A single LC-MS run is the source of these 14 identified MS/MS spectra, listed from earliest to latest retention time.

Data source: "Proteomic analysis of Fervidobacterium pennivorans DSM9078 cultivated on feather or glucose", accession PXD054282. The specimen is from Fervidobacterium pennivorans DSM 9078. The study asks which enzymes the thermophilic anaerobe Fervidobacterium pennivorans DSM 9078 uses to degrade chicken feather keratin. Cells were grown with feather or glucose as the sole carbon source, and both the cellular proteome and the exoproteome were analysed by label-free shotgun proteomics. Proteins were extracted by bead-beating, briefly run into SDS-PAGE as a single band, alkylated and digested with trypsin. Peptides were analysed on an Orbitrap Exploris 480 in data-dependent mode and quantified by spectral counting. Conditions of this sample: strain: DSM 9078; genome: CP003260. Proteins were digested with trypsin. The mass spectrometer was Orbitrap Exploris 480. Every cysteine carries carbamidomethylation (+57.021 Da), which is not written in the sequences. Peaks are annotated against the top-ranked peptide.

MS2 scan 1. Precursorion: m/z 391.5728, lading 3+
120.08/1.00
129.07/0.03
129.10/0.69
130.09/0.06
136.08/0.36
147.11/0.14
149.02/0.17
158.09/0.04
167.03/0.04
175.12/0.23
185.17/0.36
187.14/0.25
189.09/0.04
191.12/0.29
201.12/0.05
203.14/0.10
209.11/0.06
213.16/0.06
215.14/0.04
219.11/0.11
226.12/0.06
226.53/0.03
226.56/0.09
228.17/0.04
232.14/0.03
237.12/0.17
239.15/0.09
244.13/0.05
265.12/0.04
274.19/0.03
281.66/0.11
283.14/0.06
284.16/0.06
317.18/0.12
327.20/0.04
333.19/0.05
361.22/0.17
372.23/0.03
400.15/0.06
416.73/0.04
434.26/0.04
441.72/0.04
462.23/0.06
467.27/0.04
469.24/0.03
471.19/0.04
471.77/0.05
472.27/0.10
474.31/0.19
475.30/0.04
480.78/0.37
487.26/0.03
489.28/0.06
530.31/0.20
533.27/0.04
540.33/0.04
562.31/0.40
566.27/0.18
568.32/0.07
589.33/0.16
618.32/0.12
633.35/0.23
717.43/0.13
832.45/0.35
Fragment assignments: 175.12 y_1+ +R, 274.19 y_2+ +V, 361.22 y_3+ +S, 474.31 y_4+ +L, 589.33 y_5+ +D, 717.43 y_6+ +K, 832.45 y_7+ +D, 416.73 y_7++, 480.78 y_8++ +K, 530.31 y_9++ +V, 213.16 b_2+ +LV, 158.09 y_1-NH3+, 471.77 y_8-H2O++, 472.27 y_8-NH3++, 185.17 a_2+, 372.23 KDK internal, 487.26 KDKD internal
Interpretation: LVKDKDLSVR [0.99]
Calculated mass: 1171.6925 Da | Precursor mass error: +3.5 ppm | Share of listed intensity explained: 30% | Protein match: HEAT repeat-containing protein (Ferpe_1712, H9UE25) | Organism: Fervidobacterium pennivorans

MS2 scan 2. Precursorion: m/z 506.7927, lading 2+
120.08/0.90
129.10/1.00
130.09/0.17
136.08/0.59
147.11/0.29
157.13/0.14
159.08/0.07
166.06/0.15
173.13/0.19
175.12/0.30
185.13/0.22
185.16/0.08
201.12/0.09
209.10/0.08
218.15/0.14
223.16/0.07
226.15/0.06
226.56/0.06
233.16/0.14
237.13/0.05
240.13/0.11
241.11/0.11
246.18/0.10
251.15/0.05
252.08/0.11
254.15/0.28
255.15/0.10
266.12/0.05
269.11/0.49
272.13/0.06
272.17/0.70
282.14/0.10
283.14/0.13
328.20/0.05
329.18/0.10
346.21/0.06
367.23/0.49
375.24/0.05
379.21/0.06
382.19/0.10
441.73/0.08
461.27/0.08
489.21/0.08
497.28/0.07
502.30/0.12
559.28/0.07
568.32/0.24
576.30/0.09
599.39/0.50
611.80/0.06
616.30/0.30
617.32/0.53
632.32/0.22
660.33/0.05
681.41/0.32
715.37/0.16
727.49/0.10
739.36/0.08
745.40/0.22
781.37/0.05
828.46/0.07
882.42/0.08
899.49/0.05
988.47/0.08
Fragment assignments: 147.11 y_1+ +K, 559.28 y_6+, 616.30 y_7+ +G, 715.37 y_8+ +V, 828.46 y_9+ +I, 899.49 y_10+ +A, 185.13 b_2+ +IA, 129.10 y_1-H2O+, 130.09 y_1-NH3+, 441.73 y_10-NH3++, 157.13 a_2+
Interpretation: IAIVGPNGSGK [0.90]
Calculated mass: 1011.5713 Da | Precursor mass error: -0.4 ppm | Share of listed intensity explained: 22% | Protein match: ATPase component of ABC transporters with duplicated ATPase domain (Ferpe_1307, H9UCZ1) | Organism: Fervidobacterium pennivorans

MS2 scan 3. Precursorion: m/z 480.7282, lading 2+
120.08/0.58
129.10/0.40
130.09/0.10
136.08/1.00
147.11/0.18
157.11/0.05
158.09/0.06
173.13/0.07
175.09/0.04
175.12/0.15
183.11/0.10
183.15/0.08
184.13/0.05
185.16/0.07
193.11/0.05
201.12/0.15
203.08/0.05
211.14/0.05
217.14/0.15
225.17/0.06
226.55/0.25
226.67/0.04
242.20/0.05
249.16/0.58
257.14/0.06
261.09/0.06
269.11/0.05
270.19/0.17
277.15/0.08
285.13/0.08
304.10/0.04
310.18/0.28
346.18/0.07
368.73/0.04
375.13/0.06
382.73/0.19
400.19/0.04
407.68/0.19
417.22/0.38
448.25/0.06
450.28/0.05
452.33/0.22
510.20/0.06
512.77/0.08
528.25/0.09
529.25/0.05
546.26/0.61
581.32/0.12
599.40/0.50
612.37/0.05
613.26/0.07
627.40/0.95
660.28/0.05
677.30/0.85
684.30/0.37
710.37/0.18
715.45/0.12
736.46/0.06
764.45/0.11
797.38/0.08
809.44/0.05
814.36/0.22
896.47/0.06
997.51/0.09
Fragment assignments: 147.11 y_1+ +K, 310.18 y_2+ +Y, 613.26 y_5+ +MGD, 684.30 y_6+ +A, 277.15 b_2+ +YI, 129.10 y_1-H2O+, 130.09 y_1-NH3+, 249.16 a_2+, 304.10 MGD internal, 375.13 AMGD internal, 136.08 imm Y
Interpretation: YIAMGDYK [0.98]
Calculated mass: 959.4423 Da | Precursor mass error: -0.4 ppm | Share of listed intensity explained: 28% | Protein match: 3-oxoacyl-(Acyl-carrier-protein) synthase III (Ferpe_0636, H9UB72) | Organism: Fervidobacterium pennivorans
Likely also present: RIPIFHMEAGNR (3+, m/z 480.92): 175.12 y_1+, 270.19 b_2+, 346.18 y_3+, 417.22 y_4+, 546.26 y_5+, 627.40 b_5+, 677.30 y_6+, 764.45 b_6+, 814.36 y_7+

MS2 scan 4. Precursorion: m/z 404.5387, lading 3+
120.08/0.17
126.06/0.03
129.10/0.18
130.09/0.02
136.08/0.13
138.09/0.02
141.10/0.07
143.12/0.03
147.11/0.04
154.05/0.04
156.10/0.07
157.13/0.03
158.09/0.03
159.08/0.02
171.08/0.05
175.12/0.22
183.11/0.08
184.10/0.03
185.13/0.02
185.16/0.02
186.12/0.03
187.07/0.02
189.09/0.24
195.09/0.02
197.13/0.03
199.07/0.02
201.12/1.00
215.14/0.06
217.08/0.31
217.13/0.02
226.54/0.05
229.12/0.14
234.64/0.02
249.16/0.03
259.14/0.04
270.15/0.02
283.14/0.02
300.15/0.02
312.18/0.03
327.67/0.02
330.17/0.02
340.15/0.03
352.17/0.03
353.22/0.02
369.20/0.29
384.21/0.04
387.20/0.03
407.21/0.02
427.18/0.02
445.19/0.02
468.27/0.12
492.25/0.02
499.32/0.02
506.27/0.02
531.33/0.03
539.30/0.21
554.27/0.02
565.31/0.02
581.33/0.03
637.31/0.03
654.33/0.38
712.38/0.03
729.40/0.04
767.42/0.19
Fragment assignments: 175.12 y_1+ +R, 312.18 y_2+ +H, 369.20 y_3+ +G, 468.27 y_4+ +V, 234.64 y_4++, 539.30 y_5+ +A, 270.15 y_5++, 654.33 y_6+ +D, 327.67 y_6++, 767.42 y_7+ +I, 384.21 y_7++, 492.25 y_9++ +SE, 229.12 b_2+ +DL, 445.19 b_4+ +SE, 158.09 y_1-NH3+, 352.17 y_3-NH3+, 637.31 y_6-NH3+, 427.18 b_4-H2O+, 201.12 a_2+, 159.08 DA-CO internal, 187.07 DA internal, 189.09 SE-CO internal, 195.09 GH internal, 199.07 SE-H2O internal, 217.08 SE internal, 300.15 IDA internal, 330.17 LSE internal
Interpretation: DLSEIDAVGHR [0.99]
Calculated mass: 1210.5942 Da | Precursor mass error: +0.0 ppm | Share of listed intensity explained: 68% | Protein match: Acetate kinase (ackA, H9UAT5) | Organism: Fervidobacterium pennivorans

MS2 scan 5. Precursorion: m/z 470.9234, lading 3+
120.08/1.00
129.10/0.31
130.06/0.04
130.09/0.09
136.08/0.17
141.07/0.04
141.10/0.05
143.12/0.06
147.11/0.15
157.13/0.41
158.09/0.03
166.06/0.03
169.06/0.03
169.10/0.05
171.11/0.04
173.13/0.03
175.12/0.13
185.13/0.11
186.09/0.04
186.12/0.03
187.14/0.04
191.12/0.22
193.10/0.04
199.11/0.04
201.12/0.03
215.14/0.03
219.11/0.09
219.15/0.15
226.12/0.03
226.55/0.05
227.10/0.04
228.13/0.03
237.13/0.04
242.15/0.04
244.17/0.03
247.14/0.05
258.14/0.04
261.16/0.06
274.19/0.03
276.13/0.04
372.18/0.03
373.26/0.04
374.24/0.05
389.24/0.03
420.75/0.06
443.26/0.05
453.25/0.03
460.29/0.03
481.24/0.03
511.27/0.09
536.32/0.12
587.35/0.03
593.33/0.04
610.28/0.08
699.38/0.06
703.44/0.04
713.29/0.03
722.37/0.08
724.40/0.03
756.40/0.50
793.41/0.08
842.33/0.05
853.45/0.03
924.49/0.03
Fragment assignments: 147.11 y_1+ +K, 261.16 y_2+ +N, 374.24 y_3+ +L, 587.35 y_5+ +NV, 215.14 b_2+ +TL, 481.24 b_4+ +HE, 610.28 b_5+ +E, 129.10 y_1-H2O+, 130.09 y_1-NH3+, 187.14 a_2+, 453.25 a_4+
Interpretation: TLHEEITNVLNK [0.90]
Calculated mass: 1409.7514 Da | Precursor mass error: -2.2 ppm | Share of listed intensity explained: 16% | Protein match: Replication restart protein PriA (priA, H9UED1) | Organism: Fervidobacterium pennivorans
Likely also present: ALGYYVVR (2+, m/z 470.77): 175.12 y_1+, 185.13 b_2+, 242.15 b_3+, 274.19 y_2+, 373.26 y_3+, 536.32 y_4+, 699.38 y_5+, 756.40 y_6+

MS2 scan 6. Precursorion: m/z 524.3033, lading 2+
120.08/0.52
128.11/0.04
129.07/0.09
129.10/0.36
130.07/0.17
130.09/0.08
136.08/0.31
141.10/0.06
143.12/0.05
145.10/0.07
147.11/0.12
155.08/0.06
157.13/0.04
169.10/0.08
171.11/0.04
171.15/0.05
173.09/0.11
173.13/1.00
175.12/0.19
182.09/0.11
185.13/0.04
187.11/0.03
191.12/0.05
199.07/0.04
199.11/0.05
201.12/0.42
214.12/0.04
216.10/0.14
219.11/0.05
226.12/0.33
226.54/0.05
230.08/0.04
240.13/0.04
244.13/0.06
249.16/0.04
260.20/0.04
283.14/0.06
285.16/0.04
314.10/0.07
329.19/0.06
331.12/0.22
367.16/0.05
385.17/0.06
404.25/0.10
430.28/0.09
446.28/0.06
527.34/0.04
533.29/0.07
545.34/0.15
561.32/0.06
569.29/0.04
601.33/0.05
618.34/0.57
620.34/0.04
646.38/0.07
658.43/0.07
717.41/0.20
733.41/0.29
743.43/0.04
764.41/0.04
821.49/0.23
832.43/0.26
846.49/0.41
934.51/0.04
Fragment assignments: 147.11 y_1+ +K, 260.20 y_2+ +L, 764.41 y_6+, 934.51 y_8+ +GL, 171.11 b_2+ +LG, 129.10 y_1-H2O+, 130.09 y_1-NH3+, 446.28 y_4-H2O+, 143.12 a_2+, 120.08 imm F, 136.08 imm Y
Interpretation: LGLYHGFLK [0.90]
Calculated mass: 1046.5913 Da | Precursor mass error: +0.7 ppm | Share of listed intensity explained: 20% | Protein match: Glycosyltransferase (Ferpe_0109, H9U9S8) | Organism: Fervidobacterium pennivorans

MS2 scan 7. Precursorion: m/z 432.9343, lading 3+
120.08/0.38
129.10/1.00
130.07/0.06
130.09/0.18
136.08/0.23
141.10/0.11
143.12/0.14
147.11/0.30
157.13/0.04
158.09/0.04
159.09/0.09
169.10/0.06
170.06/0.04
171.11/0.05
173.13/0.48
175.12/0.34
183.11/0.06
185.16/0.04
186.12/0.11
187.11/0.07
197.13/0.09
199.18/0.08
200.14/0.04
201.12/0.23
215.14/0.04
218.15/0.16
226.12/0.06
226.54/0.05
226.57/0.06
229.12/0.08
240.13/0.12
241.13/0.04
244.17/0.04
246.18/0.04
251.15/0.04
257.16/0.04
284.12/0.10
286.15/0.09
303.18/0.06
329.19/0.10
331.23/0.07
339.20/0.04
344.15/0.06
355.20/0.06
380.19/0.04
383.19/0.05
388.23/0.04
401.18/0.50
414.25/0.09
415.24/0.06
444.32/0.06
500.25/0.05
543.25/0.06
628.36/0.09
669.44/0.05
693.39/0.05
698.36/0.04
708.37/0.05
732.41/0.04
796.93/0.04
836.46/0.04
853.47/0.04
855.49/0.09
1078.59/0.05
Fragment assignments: 147.11 y_1+ +K, 218.15 y_2+ +A, 331.23 y_3+ +L, 444.32 y_4+ +I, 855.49 y_8+, 201.12 b_2+ +SL, 628.36 b_6+, 853.47 b_8+ +PQ, 129.10 y_1-H2O+, 130.09 y_1-NH3+, 200.14 y_2-H2O+, 183.11 b_2-H2O+, 173.13 a_2+, 284.12 DAP internal, 339.20 PQI internal
Interpretation: SLLKDAPQILAK [0.99]
Calculated mass: 1295.7813 Da | Precursor mass error: -0.2 ppm | Share of listed intensity explained: 41% | Protein match: Cobyric acid synthase (Ferpe_1704, H9UE18) | Organism: Fervidobacterium pennivorans

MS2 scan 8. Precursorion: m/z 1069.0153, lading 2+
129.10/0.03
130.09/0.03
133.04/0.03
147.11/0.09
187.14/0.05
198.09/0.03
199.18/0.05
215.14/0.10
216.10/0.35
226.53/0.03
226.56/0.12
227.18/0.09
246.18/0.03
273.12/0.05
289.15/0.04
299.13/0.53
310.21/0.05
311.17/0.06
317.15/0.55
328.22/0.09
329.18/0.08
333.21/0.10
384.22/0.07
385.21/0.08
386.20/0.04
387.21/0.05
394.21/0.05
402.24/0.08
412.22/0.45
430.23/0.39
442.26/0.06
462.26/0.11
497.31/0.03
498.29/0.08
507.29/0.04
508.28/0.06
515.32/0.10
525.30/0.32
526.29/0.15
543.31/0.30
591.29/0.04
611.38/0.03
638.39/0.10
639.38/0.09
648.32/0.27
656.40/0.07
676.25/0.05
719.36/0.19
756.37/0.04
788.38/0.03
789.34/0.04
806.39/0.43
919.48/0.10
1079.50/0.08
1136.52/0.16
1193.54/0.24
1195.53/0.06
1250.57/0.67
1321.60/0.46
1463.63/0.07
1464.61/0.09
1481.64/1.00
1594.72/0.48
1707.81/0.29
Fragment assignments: 147.11 y_1+ +K, 246.18 y_2+ +V, 333.21 y_3+ +S, 462.26 y_4+ +E, 648.32 y_6+ +GE, 719.36 y_7+ +A, 806.39 y_8+ +S, 919.48 y_9+ +I, 1079.50 y_10+ +C, 1136.52 y_11+ +G, 1193.54 y_12+ +G, 1250.57 y_13+ +G, 1321.60 y_14+ +A, 1481.64 y_15+ +C, 1594.72 y_16+ +I, 1707.81 y_17+ +L, 216.10 b_2+ +TN, 317.15 b_3+ +T, 430.23 b_4+ +I, 543.31 b_5+ +L, 656.40 b_6+ +I, 129.10 y_1-H2O+, 130.09 y_1-NH3+, 788.38 y_8-H2O+, 1463.63 y_15-H2O+, 1464.61 y_15-NH3+, 198.09 b_2-H2O+, 299.13 b_3-H2O+, 412.22 b_4-H2O+, 525.30 b_5-H2O+, 638.39 b_6-H2O+, 639.38 b_6-NH3+, 289.15 a_3+, 402.24 a_4+, 515.32 a_5+, 187.14 TI-CO internal, 199.18 IL-CO internal, 215.14 TI internal, 227.18 IL internal, 310.21 TIL-H2O internal, 311.17 NTI-H2O internal, 328.22 TIL internal, 329.18 NTI internal, 387.21 LIC internal, 442.26 NTIL internal, 133.04 imm C(cam)
Interpretation: TNTILICAGGGCISAGEESVK [0.99]
Calculated mass: 2136.0191 Da | Precursor mass error: -1.4 ppm | Share of listed intensity explained: 90% | Protein match: NADH:ubiquinone oxidoreductase, NADH-binding (51 kD) subunit (Ferpe_1118, H9UCH6) | Organism: Fervidobacterium pennivorans

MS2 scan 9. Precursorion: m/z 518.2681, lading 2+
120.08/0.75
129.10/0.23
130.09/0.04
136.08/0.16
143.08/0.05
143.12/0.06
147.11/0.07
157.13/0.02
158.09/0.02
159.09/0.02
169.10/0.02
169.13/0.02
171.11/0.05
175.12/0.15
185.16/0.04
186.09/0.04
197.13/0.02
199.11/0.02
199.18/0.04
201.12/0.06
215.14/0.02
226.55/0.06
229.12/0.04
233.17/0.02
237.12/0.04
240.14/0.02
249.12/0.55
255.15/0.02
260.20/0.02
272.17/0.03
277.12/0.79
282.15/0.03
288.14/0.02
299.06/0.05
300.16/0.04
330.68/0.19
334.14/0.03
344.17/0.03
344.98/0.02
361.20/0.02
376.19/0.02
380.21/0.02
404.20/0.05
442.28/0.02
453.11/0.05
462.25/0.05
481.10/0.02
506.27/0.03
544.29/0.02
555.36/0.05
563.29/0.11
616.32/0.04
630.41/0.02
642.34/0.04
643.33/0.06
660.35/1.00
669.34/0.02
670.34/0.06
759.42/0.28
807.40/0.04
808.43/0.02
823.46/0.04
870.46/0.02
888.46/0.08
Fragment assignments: 175.12 y_1+ +R, 361.20 y_2+ +W, 462.25 y_3+ +T, 563.29 y_4+ +T, 660.35 y_5+ +P, 330.68 y_5++, 759.42 y_6+ +V, 380.21 y_6++, 888.46 y_7+ +E, 277.12 b_2+ +FE, 376.19 b_3+ +V, 158.09 y_1-NH3+, 344.17 y_2-NH3+, 642.34 y_5-H2O+, 643.33 y_5-NH3+, 870.46 y_7-H2O+, 249.12 a_2+, 169.13 VP-CO internal, 171.11 PT-CO internal, 197.13 VP internal, 199.11 PT internal, 201.12 EV-CO internal, 229.12 EV internal, 282.15 PTT-H2O internal, 288.14 TW internal, 300.16 PTT internal, 120.08 imm F, 159.09 imm W
Interpretation: FEVPTTWR [0.99]
Calculated mass: 1034.5185 Da | Precursor mass error: +3.0 ppm | Share of listed intensity explained: 74% | Protein match: DUF7033 domain-containing protein (Ferpe_0111, H9U9S9) | Organism: Fervidobacterium pennivorans

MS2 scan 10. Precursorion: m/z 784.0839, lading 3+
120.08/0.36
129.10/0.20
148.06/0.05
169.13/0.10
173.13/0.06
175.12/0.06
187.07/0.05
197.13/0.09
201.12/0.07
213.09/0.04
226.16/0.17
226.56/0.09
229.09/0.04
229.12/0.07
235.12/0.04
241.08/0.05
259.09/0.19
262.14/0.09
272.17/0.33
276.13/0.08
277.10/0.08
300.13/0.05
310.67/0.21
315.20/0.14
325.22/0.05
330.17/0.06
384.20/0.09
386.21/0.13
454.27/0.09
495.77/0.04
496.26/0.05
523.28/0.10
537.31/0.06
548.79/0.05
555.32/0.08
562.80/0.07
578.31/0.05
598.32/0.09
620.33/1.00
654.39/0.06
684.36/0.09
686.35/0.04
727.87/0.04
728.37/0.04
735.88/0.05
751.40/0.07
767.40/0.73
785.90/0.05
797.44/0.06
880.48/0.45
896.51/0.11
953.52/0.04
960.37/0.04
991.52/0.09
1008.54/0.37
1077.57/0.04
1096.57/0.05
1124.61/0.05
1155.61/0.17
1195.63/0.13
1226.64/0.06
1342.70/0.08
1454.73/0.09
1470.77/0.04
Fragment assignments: 175.12 y_1+ +R, 272.17 y_2+ +P, 386.21 y_3+ +N, 523.28 y_4+ +H, 262.14 y_4++, 620.33 y_5+ +P, 310.67 y_5++, 767.40 y_6+ +F, 384.20 y_6++, 880.48 y_7+ +I, 1008.54 y_8+ +Q, 1155.61 y_9+ +F, 578.31 y_9++, 1226.64 y_10+ +A, 1454.73 y_13+ +GGN, 727.87 y_13++, 197.13 b_2+ +VP, 325.22 b_3+ +K, 454.27 b_4+ +E, 555.32 b_5+ +T, 896.51 b_8+ +VEI, 1124.61 b_11+ +GGN, 562.80 b_11++, 1195.63 b_12+ +A, 598.32 b_12++, 1342.70 b_13+ +F, 1470.77 b_14+ +Q, 735.88 b_14++, 991.52 y_8-NH3+, 496.26 y_8-NH3++, 537.31 b_5-H2O+, 169.13 a_2+, 173.13 TV-CO internal, 201.12 TV internal, 226.16 PK internal, 229.09 GGN internal, 229.12 VE internal, 235.12 PH internal, 276.13 FQ internal, 300.13 GGNA internal, 330.17 ETV internal, 684.36 PKETVE internal, 120.08 imm F, 728.37 y_13++ isotope
Interpretation: VPKETVEIGGNAFQIFPHNPR [0.99]
Calculated mass: 2349.2230 Da | Precursor mass error: +2.9 ppm | Share of listed intensity explained: 81% | Protein match: Probable endonuclease 4 (nfo, H9UCY9) | Organism: Fervidobacterium pennivorans

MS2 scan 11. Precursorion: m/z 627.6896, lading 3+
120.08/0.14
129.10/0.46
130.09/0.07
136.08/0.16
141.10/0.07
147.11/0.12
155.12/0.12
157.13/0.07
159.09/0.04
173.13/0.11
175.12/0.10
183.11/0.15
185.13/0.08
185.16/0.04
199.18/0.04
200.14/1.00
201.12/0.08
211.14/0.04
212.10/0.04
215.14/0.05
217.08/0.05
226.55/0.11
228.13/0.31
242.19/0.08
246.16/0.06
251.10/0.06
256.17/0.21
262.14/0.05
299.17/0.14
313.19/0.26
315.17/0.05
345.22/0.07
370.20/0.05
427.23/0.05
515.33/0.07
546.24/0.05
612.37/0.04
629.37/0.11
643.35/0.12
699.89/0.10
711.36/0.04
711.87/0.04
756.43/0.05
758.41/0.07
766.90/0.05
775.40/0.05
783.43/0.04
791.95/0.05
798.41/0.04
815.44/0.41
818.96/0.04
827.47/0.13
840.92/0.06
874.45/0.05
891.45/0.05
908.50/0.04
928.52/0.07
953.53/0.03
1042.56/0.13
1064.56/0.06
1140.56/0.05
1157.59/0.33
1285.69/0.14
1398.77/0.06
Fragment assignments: 175.12 y_1+ +R, 246.16 y_2+ +A, 345.22 y_3+ +V, 515.33 y_5+ +GI, 629.37 y_6+ +N, 758.41 y_7+ +E, 815.44 y_8+ +G, 928.52 y_9+ +I, 1042.56 y_10+ +N, 1157.59 y_11+ +D, 1285.69 y_12+ +K, 643.35 y_12++, 1398.77 y_13+ +L, 699.89 y_13++, 756.43 y_14++ +I, 791.95 y_15++ +A, 827.47 y_16++ +A, 228.13 b_2+ +NI, 299.17 b_3+ +A, 370.20 b_4+ +A, 953.53 b_9+, 798.41 y_8-NH3+, 1140.56 y_11-NH3+, 783.43 y_15-NH3++, 818.96 y_16-NH3++, 200.14 a_2+, 157.13 IA-CO internal, 185.13 IA internal, 242.19 LK internal, 256.17 IAA internal
Interpretation: NIAAILKDNIGENGIVAR [0.99]
Calculated mass: 1880.0480 Da | Precursor mass error: -0.5 ppm | Share of listed intensity explained: 59% | Protein match: Diguanylate cyclase (GGDEF) domain-containing protein (Ferpe_0785, H9UBK9) | Organism: Fervidobacterium pennivorans

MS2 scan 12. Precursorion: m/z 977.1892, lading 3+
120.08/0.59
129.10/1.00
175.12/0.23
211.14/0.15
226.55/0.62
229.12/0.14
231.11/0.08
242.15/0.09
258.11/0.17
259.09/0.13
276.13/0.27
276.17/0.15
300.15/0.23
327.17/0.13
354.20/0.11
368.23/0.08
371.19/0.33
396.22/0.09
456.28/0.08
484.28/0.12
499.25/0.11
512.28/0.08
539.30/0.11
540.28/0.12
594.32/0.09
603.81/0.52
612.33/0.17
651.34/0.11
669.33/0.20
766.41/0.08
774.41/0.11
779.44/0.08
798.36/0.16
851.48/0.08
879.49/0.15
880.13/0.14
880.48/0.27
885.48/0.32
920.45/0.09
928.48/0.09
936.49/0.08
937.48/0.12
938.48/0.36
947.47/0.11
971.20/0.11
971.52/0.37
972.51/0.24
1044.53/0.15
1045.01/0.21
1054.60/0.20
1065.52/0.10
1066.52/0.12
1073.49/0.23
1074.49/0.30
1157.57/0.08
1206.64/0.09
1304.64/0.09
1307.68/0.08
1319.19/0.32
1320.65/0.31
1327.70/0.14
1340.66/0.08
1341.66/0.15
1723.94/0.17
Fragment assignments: 175.12 y_1+ +R, 354.20 y_5++, 539.30 y_8++ +LQE, 1206.64 y_9+ +E, 603.81 y_9++, 774.41 y_12++ +IID, 938.48 y_15++ +AQE, 1044.53 y_17++ +PD, 1327.70 y_22++, 276.17 b_2+ +FK, 1054.60 b_9+, 1723.94 b_15+, 947.47 y_7-NH3+, 1304.64 y_10-NH3+, 1157.57 y_19-NH3++, 1319.19 y_22-NH3++, 971.52 parent-NH3+++, 371.19 QEI internal, 484.28 QEII internal, 120.08 imm F
Interpretation: FKPLLSRPDAQEIIDELQEYVNRR [0.90]
Calculated mass: 2928.5458 Da | Precursor mass error: +0.0 ppm | Share of listed intensity explained: 36% | Protein match: 2-oxoacid:ferredoxin oxidoreductase, beta subunit (Ferpe_1200, H9UCP5) | Organism: Fervidobacterium pennivorans

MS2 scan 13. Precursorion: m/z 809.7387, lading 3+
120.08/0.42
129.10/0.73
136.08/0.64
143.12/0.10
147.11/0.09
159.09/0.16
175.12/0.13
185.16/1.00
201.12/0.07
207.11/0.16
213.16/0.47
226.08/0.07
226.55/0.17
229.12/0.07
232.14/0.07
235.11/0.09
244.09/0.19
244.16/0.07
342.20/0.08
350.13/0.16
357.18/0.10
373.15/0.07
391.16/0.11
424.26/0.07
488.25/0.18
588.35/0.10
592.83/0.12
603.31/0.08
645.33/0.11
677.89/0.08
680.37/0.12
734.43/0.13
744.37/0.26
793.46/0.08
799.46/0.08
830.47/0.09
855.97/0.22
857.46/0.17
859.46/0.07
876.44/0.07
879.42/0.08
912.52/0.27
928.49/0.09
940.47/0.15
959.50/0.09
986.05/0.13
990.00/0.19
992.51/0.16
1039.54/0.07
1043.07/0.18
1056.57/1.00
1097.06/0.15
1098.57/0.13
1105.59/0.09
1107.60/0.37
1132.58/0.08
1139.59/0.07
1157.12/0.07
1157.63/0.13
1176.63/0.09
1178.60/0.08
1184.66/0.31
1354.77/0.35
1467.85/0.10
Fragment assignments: 175.12 y_1+ +R, 645.33 y_5+, 859.46 y_7+ +TL, 876.44 y_14++, 940.47 y_15++ +Q, 990.00 y_16++ +V, 1039.54 y_17++ +V, 1097.06 y_18++ +D, 1132.58 y_19++ +A, 235.11 b_2+ +YA, 350.13 b_3+ +D, 207.11 a_2+, 136.08 imm Y
Interpretation: YADVVQYLREEAMTLEINNR [0.90]
Calculated mass: 2426.1900 Da | Precursor mass error: +1.8 ppm | Share of listed intensity explained: 18% | Protein match: histidine kinase (Ferpe_1515, H9UDJ0) | Organism: Fervidobacterium pennivorans
Likely also present: IVENFLNEIGIKPEELSAVVGR (3+, m/z 809.45): 213.16 b_2+, 232.14 y_2+, 342.20 b_3+, 588.35 y_6+, 603.31 b_5+, 830.47 y_8+, 1056.57 y_10+, 1184.66 y_11+, 1354.77 y_13+, 1467.85 y_14+

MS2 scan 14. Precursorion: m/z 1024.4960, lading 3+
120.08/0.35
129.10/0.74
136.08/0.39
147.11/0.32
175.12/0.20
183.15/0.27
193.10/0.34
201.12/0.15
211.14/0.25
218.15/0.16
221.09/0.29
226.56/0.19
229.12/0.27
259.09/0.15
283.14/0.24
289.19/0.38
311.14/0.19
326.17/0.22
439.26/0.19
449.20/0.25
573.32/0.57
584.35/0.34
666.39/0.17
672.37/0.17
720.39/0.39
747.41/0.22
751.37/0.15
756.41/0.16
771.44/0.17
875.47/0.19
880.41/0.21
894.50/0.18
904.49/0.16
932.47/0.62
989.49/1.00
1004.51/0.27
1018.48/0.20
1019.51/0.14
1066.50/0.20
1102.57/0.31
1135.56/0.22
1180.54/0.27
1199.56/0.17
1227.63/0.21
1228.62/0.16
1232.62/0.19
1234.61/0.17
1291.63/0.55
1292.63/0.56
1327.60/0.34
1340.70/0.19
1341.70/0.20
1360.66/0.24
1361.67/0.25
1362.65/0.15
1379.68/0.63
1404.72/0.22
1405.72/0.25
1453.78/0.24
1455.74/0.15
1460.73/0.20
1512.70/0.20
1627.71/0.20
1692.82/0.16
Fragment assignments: 175.12 y_1+ +R, 584.35 y_5+, 747.41 y_6+ +Y, 875.47 y_7+ +Q, 1004.51 y_8+ +E, 1135.56 y_9+ +M, 1379.68 y_11+ +PF, 221.09 b_2+ +GY, 449.20 b_4+ +LD, 1692.82 b_15+, 1361.67 y_11-H2O+, 1362.65 y_11-NH3+, 1360.66 y_23-H2O++, 193.10 a_2+, 120.08 imm F, 136.08 imm Y
Interpretation: GYLDIITCNATHGYLPFMEQYPQAIR [0.90]
Calculated mass: 3070.4681 Da | Precursor mass error: -0.6 ppm | Share of listed intensity explained: 26% | Protein match: Glycoside hydrolase (Ferpe_1204, H9UCP9) | Organism: Fervidobacterium pennivorans
Likely also present: IDPILNEVKPDAFLVLGDTNSCLAAIAAK (3+, m/z 1023.55): 147.11 y_1+, 218.15 y_2+, 229.12 b_2+, 289.19 y_3+, 326.17 b_3+, 439.26 b_4+, 666.39 b_6+, 894.50 b_8+, 904.49 y_9+, 1234.61 y_12+, 1291.63 y_13+, 1404.72 y_14+